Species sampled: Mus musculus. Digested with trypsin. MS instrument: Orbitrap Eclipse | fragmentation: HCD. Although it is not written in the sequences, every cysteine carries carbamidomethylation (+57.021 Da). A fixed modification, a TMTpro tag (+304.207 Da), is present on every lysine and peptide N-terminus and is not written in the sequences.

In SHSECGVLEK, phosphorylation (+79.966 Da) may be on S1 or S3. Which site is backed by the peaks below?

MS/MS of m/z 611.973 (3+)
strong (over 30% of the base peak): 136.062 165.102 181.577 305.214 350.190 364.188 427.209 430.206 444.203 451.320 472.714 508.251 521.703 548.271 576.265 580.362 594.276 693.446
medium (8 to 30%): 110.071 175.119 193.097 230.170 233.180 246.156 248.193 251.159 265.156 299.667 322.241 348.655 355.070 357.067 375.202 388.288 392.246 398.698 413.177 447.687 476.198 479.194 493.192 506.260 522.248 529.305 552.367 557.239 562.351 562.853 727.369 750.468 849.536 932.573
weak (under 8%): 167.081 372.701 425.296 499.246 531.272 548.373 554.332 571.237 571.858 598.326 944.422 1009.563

A modification at S3 accounts for b2 2+ at 265.156, b1 at 392.246 and b2 at 529.305, whereas one at S1 does not. Site = S3; peptide = SHS(+79.97)ECGVLEK.

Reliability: 0.99
Marked peaks: {"472.714": "b6-H3PO4 2+", "451.320": "y1", "693.446": "y3", "580.362": "y2", "364.188": "b4-H3PO4 2+", "444.203": "b5-H3PO4 2+", "305.214": "cleaved tag", "521.703": "b6 2+", "299.667": "b3-H3PO4 2+", "529.305": "b2", "522.248": "b7-H3PO4 2+", "392.246": "b1", "849.536": "y5", "110.071": "Imm-H", "562.351": "y2-H2O", "265.156": "b2 2+", "493.192": "b5 2+", "727.369": "b4-H3PO4", "348.655": "b3 2+", "413.177": "b4 2+", "1009.563": "y6", "944.422": "b6-H3PO4", "571.237": "b7 2+", "598.326": "b3-H3PO4"}